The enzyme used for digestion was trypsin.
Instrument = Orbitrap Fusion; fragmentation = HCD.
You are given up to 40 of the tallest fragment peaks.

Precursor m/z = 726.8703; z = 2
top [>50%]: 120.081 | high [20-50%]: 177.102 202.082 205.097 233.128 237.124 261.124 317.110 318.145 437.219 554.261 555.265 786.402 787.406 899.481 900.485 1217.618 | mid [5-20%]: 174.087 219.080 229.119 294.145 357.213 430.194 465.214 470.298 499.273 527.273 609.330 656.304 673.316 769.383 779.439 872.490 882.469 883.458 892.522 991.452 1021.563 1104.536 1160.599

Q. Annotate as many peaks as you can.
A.
mz,ion
120.08,F immonium
318.15,internal-PYG
554.26,y5
237.12,y2
899.48,b8
786.40,b7
202.08,b2
317.11,b3
673.32,b6
470.30,internal-LKDI
430.19,b4
465.21,internal-PYGF
357.21,internal-DLK
174.09,a2
294.15,y3

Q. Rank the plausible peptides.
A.
1) NSDLKDILPYGFA: high, 99%

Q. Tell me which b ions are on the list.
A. b2, b3, b4, b6, b7 and b8.